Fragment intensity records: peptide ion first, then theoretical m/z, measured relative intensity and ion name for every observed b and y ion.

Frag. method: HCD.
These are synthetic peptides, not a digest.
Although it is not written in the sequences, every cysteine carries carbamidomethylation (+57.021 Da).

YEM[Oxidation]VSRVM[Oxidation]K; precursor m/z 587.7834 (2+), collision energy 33
147.113 (rel. int. 42) y_1
293.113 (rel. int. 100) b_2
294.148 (rel. int. 21) y_2
440.149 (rel. int. 42) b_3
441.730 (rel. int. 68) y_7(2+)
506.252 (rel. int. 61) y_8(2+)
549.318 (rel. int. 19) y_4
636.350 (rel. int. 100) y_5
735.418 (rel. int. 87) y_6
782.350 (rel. int. 21) b_6
881.419 (rel. int. 13) b_7
882.454 (rel. int. 95) y_7
1011.496 (rel. int. 26) y_8

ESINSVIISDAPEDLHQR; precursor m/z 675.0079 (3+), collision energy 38
175.119 (rel. int. 19) y_1
217.082 (rel. int. 14) b_2
303.178 (rel. int. 19) y_2
399.199 (rel. int. 3) y_6(2+)
440.236 (rel. int. 23) y_3
447.725 (rel. int. 42) y_7(2+)
483.244 (rel. int. 13) y_8(2+)
531.241 (rel. int. 2) b_5
553.320 (rel. int. 61) y_4
640.815 (rel. int. 3) y_11(2+)
668.347 (rel. int. 29) y_5
697.357 (rel. int. 2) y_12(2+)
797.390 (rel. int. 22) y_6
894.443 (rel. int. 100) y_7
965.480 (rel. int. 57) y_8
1080.507 (rel. int. 23) y_9
1167.539 (rel. int. 55) y_10
1280.623 (rel. int. 20) y_11
1393.707 (rel. int. 6) y_12

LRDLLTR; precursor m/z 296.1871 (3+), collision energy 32
175.119 (rel. int. 50) y_1
193.113 (rel. int. 8) b_3(2+)
270.192 (rel. int. 12) b_2
276.167 (rel. int. 86) y_2
385.219 (rel. int. 100) b_3
387.235 (rel. int. 5) y_6(2+)
389.251 (rel. int. 23) y_3
498.303 (rel. int. 16) b_4

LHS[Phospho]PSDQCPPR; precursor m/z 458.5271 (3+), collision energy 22
175.119 (rel. int. 6) y_1
185.116 (rel. int. 9) y_3(2+)
265.131 (rel. int. 7) y_4(2+)
272.172 (rel. int. 7) y_2
329.160 (rel. int. 4) y_5(2+)
359.134 (rel. int. 10) b_6(2+)
369.224 (rel. int. 100) y_3
423.163 (rel. int. 19) b_7(2+)
503.178 (rel. int. 15) b_8(2+)
529.255 (rel. int. 34) y_4
657.314 (rel. int. 5) y_5
717.260 (rel. int. 16) b_6
845.319 (rel. int. 17) b_7
1005.350 (rel. int. 3) b_8

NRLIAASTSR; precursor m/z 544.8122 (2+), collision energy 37
175.119 (rel. int. 72) y_1
262.151 (rel. int. 10) y_2
271.151 (rel. int. 47) b_2
284.682 (rel. int. 2) b_5(2+)
320.200 (rel. int. 5) b_6(2+)
363.199 (rel. int. 7) y_3
363.716 (rel. int. 2) b_7(2+)
384.235 (rel. int. 10) b_3
450.231 (rel. int. 17) y_4
487.791 (rel. int. 13) y_9(2+)
497.319 (rel. int. 18) b_4
521.268 (rel. int. 37) y_5
568.357 (rel. int. 26) b_5
592.305 (rel. int. 100) y_6
639.394 (rel. int. 32) b_6
705.389 (rel. int. 75) y_7
726.426 (rel. int. 22) b_7
818.473 (rel. int. 82) y_8
827.473 (rel. int. 13) b_8
914.505 (rel. int. 11) b_9

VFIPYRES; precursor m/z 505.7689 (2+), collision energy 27
247.144 (rel. int. 57) b_2
326.158 (rel. int. 10) y_5(2+)
360.228 (rel. int. 6) b_3
382.701 (rel. int. 10) y_6(2+)
554.257 (rel. int. 2) y_4
651.310 (rel. int. 100) y_5
764.394 (rel. int. 25) y_6
911.462 (rel. int. 4) y_7

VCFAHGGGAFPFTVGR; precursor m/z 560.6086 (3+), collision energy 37
175.119 (rel. int. 17) y_1
232.140 (rel. int. 9) y_2
260.106 (rel. int. 11) b_2
331.209 (rel. int. 14) y_3
338.692 (rel. int. 29) y_6(2+)
393.671 (rel. int. 3) b_8(2+)
407.175 (rel. int. 6) b_3
412.227 (rel. int. 2) y_7(2+)
432.257 (rel. int. 72) y_4
478.212 (rel. int. 4) b_4
579.325 (rel. int. 76) y_5
601.807 (rel. int. 7) y_12(2+)
615.271 (rel. int. 12) b_5
672.292 (rel. int. 6) b_6
676.378 (rel. int. 100) y_6
710.860 (rel. int. 2) y_14(2+)
729.314 (rel. int. 5) b_7
786.335 (rel. int. 23) b_8
823.446 (rel. int. 6) y_7
857.372 (rel. int. 41) b_9
951.505 (rel. int. 2) y_9
1004.441 (rel. int. 13) b_10
1008.526 (rel. int. 6) y_10
1065.548 (rel. int. 19) y_11
1202.607 (rel. int. 3) y_12

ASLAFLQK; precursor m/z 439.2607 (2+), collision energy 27
147.113 (rel. int. 7) y_1
159.076 (rel. int. 27) b_2
272.160 (rel. int. 12) b_3
275.171 (rel. int. 16) y_2
343.198 (rel. int. 5) b_4
360.226 (rel. int. 9) y_6(2+)
388.255 (rel. int. 17) y_3
403.742 (rel. int. 2) y_7(2+)
535.324 (rel. int. 50) y_4
606.361 (rel. int. 100) y_5
719.445 (rel. int. 55) y_6
806.477 (rel. int. 22) y_7

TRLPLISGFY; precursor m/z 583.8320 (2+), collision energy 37
182.081 (rel. int. 66) y_1
258.156 (rel. int. 15) b_2
291.192 (rel. int. 2) b_5(2+)
329.150 (rel. int. 27) y_2
347.734 (rel. int. 2) b_6(2+)
371.240 (rel. int. 17) b_3
391.250 (rel. int. 2) b_7(2+)
419.761 (rel. int. 2) b_8(2+)
468.293 (rel. int. 3) b_4
473.203 (rel. int. 1) y_4
581.377 (rel. int. 76) b_5
694.461 (rel. int. 37) b_6
781.493 (rel. int. 14) b_7
838.515 (rel. int. 100) b_8
985.583 (rel. int. 14) b_9